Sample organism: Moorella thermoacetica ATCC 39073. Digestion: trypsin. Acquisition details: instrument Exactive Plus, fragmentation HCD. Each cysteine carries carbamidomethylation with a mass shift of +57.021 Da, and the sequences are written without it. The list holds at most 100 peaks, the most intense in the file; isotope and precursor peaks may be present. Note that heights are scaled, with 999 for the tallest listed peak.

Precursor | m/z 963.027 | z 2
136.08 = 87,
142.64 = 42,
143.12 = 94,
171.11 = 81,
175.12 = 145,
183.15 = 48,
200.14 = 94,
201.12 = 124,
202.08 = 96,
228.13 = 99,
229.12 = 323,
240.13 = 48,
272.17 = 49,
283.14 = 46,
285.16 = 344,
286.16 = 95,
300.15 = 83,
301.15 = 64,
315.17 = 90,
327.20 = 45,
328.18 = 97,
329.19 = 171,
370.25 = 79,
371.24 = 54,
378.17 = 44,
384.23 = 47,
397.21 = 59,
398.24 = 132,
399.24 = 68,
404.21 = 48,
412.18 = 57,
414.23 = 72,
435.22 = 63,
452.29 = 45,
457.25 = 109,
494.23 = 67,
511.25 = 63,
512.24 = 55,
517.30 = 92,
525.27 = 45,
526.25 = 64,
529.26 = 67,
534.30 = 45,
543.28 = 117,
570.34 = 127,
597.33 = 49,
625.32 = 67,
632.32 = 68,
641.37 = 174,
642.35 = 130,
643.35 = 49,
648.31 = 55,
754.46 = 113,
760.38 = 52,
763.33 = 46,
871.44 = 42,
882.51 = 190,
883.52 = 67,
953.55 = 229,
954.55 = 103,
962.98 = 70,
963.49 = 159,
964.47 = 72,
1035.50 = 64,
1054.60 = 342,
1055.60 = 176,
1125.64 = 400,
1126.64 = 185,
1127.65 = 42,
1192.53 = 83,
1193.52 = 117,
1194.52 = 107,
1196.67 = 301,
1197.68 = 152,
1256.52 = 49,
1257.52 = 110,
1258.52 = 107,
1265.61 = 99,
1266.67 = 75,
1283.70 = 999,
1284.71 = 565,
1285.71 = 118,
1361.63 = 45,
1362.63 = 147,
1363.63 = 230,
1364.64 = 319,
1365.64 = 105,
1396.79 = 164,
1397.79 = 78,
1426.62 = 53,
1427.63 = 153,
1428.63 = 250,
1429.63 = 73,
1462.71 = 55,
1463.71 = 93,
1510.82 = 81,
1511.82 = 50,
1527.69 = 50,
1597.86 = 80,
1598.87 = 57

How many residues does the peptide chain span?
The peptide is 19 residues long.

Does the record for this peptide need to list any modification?
The answer is no.

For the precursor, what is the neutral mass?
Evaluating 2 × (m/z − 1.00728) gives 1924.039 Da.

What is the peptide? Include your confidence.
VEVSNISAATAQLALQGPR
Chance of being right: 99%

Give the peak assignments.
y1 at 175.12 | int NI-CO at 200.14 | a2 at 201.12 | int SN at 202.08 | int NI at 228.13 | b2 at 229.12 | y2 at 272.17 | int QGP at 283.14 | int VSN at 301.15 | int SNI at 315.17 | b3 at 328.18 | y3 at 329.19 | b4-H2O at 397.21 | int VSNI at 414.23 | y4 at 457.25 | b5-H2O at 511.25 | b5-NH3 at 512.24 | b5 at 529.26 | y5 at 570.34 | b6-NH3 at 625.32 | y6 at 641.37 | b6 at 642.35 | b6 iso1 at 643.35 | y7 at 754.46 | y8 at 882.51 | y8 iso1 at 883.52 | y9 at 953.55 | y9 iso1 at 954.55 | y10 at 1054.60 | y10 iso1 at 1055.60 | y11 at 1125.64 | y11 iso1 at 1126.64 | y11 iso2 at 1127.65 | y12 at 1196.67 | y12 iso1 at 1197.68 | b13-H2O at 1266.67 | y13 at 1283.70 | y13 iso1 at 1284.71 | y13 iso2 at 1285.71 | y14 at 1396.79 | y14 iso1 at 1397.79 | y15 at 1510.82 | y15 iso1 at 1511.82 | y16 at 1597.86 | y16 iso1 at 1598.87

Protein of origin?
Aminomethyltransferase (gcvT, Q2RH46), residues 135 to 153 (other genes whose proteins hold it: 1).